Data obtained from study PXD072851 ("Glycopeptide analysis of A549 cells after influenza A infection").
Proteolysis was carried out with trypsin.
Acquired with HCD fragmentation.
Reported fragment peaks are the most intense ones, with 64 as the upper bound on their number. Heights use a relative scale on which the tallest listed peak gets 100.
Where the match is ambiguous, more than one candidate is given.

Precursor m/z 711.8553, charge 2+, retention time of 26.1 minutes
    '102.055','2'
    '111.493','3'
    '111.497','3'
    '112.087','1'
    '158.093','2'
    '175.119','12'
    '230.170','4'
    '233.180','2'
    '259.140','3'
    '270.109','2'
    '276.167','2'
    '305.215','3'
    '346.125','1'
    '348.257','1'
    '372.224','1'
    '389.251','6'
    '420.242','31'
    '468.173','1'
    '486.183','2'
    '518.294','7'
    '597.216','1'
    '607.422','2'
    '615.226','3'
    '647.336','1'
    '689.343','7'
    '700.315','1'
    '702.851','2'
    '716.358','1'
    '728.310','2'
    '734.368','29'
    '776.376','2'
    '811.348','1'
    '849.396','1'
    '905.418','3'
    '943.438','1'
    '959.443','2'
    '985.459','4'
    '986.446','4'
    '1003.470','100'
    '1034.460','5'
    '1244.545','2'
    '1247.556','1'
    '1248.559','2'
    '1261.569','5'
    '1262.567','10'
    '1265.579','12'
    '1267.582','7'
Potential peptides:
- [TMTpro]-DPGDSEELTR | 0.99
Calculated mass: 1421.6959 Da
Explained intensity: 79%
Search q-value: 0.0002
Protein: Uncharacterized protein C1orf198 (C1orf198, Q9H425)
Position in protein: 84-93
Species: Homo sapiens
Precursor neutral mass: 1421.696 Da
Order taken from the database: P2-G3
Peak labels: imm. E (102.055), imm. R-NH3 (112.087), y1-NH3 (158.093), y1 (175.119), y2-NH3 (259.140), int(PGD) (270.109), y2 (276.167), cleaved tag (305.215), int(SEE) (346.125), y3-NH3 (372.224), y3 (389.251), b1 (420.242), int(PGDSE) (486.183), y4 (518.294), int(PGDSEE) (615.226), y5 (647.336), b4 (689.343), p-H2O²⁺ (702.851), y6-H2O (716.358), y6 (734.368), b5 (776.376), y7 (849.396), b6 (905.418), y9-H2O (985.459), y9-NH3 (986.446), y9 (1003.470), b7 (1034.460)